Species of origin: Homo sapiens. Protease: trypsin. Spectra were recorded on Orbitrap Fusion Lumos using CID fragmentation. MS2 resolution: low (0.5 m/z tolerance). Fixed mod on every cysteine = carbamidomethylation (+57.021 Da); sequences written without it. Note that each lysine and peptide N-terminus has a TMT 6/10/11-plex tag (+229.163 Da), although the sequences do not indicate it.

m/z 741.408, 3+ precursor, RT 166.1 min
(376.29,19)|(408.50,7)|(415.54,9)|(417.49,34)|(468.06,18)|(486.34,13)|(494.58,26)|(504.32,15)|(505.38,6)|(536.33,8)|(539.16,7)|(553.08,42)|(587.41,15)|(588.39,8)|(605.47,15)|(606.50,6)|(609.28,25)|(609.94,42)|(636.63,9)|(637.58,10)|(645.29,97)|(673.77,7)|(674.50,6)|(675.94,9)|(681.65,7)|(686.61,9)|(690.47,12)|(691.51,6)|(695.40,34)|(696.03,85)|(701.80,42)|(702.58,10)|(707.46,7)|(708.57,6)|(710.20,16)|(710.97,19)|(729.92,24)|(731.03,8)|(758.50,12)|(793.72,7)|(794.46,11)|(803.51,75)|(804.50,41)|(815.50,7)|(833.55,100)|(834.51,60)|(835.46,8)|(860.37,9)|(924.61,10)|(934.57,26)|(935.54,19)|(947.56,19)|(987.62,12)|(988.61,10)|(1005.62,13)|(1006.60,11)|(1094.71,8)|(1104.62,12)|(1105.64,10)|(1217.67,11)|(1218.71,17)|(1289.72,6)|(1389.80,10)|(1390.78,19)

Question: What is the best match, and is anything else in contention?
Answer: CNSVLPGFIATPMTQK - almost certain

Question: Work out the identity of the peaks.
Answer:
- 376.29: y1
- 605.47: y3
- 833.55: y5
- 417.49: y5++
- 934.57: y6
- 468.06: y6++
- 1005.62: y7
- 690.47: b4
- 803.51: b5
- 1104.62: b8
- 553.08: b8++
- 1217.67: b9
- 609.28: b9++
- 645.29: b10++
- 1389.80: b11
- 695.40: b11++
- 587.41: y3-H2O
- 815.50: y5-H2O
- 987.62: y7-H2O
- 686.61: b11-H2O++
- 486.34: y2-H2O or b2-H2O
- 504.32: b2 or y2
- 860.37: y14++ or b14++
- 606.50: y3 isotope
- 691.51: b4 isotope
- 804.50: b5 isotope
- 834.51: y5 isotope
- 935.54: y6 isotope
- 1105.64: b8 isotope

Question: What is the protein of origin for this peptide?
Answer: (3R)-3-hydroxyacyl-CoA dehydrogenase (HSD17B8, Q92506), residues 194 to 209.

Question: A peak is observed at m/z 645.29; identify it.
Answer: m/z 645.29: b10++, the first 10 residues (CNSVLPGFIA), charge 2+.

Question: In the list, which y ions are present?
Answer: y1, y3, y5, y6 and y7.

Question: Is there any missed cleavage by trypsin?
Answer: No site was missed.